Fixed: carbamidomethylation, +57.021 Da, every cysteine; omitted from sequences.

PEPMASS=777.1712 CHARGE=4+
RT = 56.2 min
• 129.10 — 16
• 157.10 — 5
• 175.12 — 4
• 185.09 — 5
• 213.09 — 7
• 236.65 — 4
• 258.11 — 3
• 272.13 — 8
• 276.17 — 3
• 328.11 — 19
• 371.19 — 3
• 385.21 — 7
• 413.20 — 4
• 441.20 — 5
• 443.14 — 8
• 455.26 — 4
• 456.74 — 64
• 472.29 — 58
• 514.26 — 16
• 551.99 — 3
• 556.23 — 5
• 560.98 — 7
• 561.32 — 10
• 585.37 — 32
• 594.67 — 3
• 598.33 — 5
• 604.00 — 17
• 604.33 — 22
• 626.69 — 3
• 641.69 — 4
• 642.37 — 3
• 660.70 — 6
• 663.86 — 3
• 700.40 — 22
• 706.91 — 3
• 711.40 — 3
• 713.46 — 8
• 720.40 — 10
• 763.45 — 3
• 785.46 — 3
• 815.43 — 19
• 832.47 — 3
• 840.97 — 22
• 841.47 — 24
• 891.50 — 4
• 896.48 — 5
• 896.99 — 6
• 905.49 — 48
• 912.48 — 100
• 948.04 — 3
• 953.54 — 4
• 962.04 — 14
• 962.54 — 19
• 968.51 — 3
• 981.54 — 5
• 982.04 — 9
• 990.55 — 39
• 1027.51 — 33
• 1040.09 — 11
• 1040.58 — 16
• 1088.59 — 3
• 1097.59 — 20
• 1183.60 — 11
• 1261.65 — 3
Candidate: KLLETKPEYHSLLQELGVDPDDLPVTR
Est. probability: 99%
Modified residues: none; Calculated mass: 3104.6394 Da; Cleavages seen: 15 of 26
Assignments:
• 129.10 — 16 int(GV-CO)
• 157.10 — 5 int(GV)
• 175.12 — 4 y1
• 185.09 — 5 int(DP-CO)
• 213.09 — 7 int(DP)
• 236.65 — 4 y4^2
• 258.11 — 3 int(QE)
• 272.13 — 8 int(GVD)
• 276.17 — 3 y2
• 328.11 — 19 int(DPD)
• 371.19 — 3 int(LQE)
• 385.21 — 7 int(LGVD)
• 413.20 — 4 n/a
• 441.20 — 5 int(PDDL)
• 443.14 — 8 int(DPDD)
• 455.26 — 4 y4-NH3
• 456.74 — 64 y8^2
• 472.29 — 58 y4
• 514.26 — 16 y9^2
• 551.99 — 3 n/a
• 556.23 — 5 n/a
• 560.98 — 7 b14^3
• 561.32 — 10 b14^3 M+1
• 585.37 — 32 y5
• 594.67 — 3 n/a
• 598.33 — 5 n/a
• 604.00 — 17 b15^3
• 604.33 — 22 b15^3 M+1
• 626.69 — 3 n/a
• 641.69 — 4 b16^3
• 642.37 — 3 n/a
• 660.70 — 6 b17^3
• 663.86 — 3 b11^2
• 700.40 — 22 y6
• 706.91 — 3 n/a
• 711.40 — 3 b12-H2O^2
• 713.46 — 8 b6
• 720.40 — 10 b12^2
• 763.45 — 3 n/a
• 785.46 — 3 n/a
• 815.43 — 19 y7
• 832.47 — 3 n/a
• 840.97 — 22 b14^2
• 841.47 — 24 b14^2 M+1
• 891.50 — 4 n/a
• 896.48 — 5 b15-H2O^2
• 896.99 — 6 b15-NH3^2
• 905.49 — 48 b15^2
• 912.48 — 100 y8
• 948.04 — 3 n/a
• 953.54 — 4 n/a
• 962.04 — 14 b16^2
• 962.54 — 19 b16^2 M+1
• 968.51 — 3 n/a
• 981.54 — 5 b17-H2O^2
• 982.04 — 9 b17-NH3^2
• 990.55 — 39 b17^2
• 1027.51 — 33 y9
• 1040.09 — 11 b18^2
• 1040.58 — 16 b18^2 M+1
• 1088.59 — 3 b19-H2O^2
• 1097.59 — 20 b19^2
• 1183.60 — 11 y11
• 1261.65 — 3 n/a

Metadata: Source species: Homo sapiens. Fragmented using HCD.